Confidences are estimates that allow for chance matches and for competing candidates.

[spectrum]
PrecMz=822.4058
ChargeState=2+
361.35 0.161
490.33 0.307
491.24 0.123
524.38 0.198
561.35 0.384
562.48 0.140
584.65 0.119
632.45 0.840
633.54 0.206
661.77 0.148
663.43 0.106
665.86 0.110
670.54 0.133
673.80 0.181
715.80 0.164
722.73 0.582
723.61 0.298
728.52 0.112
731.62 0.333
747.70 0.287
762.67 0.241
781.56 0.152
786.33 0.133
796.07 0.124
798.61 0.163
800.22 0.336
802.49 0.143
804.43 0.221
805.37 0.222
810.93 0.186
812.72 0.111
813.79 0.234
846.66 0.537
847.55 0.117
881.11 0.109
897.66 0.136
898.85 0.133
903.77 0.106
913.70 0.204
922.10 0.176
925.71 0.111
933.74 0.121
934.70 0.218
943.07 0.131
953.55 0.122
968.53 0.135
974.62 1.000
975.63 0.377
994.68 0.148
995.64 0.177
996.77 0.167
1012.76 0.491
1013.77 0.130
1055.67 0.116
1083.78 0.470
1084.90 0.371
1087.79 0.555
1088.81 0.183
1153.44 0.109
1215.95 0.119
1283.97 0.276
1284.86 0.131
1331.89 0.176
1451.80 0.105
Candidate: VDVDQLQDVAAEWR, 99%
Mods: none
Molecular formula: C71H110N20O25
Intensity explained: 60%
Bond coverage: 10 of 13
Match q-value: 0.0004
Source protein: Thioredoxin domain-containing protein (SELMODRAFT_155546, D8SI82)
Protein positions: 103-116
Protein's organism: Selaginella moellendorffii
Residues the ladder does not order: V1-D2, V3-D4, W13-R14
Fragment matches:
  974.62 y8
  632.45 y5
  1087.79 y9
  846.66 y7
  1012.76 b9
  1083.78 b10
  561.35 y4
  975.63 y8 13C
  1084.90 b10 13C
  731.62 y6
  490.33 y3
  1283.97 b12
  813.79 prec-H2O²⁺
  633.54 y5 13C
  913.70 b8
  1088.81 y9 13C
  995.64 b9-NH3
  715.80 y12²⁺
  798.61 b7
  361.35 y2
  781.56 b7-NH3
  994.68 b9-H2O
  562.48 y4 13C
  670.54 b6
  1284.86 b12 13C
  1013.77 b9 13C
  491.24 y3 13C
  1215.95 y10
  847.55 y7 13C
  1451.80 b13-H2O

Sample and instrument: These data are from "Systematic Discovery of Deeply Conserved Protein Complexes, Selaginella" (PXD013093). This one is from Selaginella moellendorffii. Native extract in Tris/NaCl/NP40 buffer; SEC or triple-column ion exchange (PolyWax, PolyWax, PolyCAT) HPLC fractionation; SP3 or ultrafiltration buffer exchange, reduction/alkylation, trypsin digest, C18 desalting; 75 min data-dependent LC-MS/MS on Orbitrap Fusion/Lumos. Digested with trypsin. Mass spectrometer: Orbitrap Fusion Lumos. Low-resolution MS/MS; allow 0.5 m/z on fragment masses.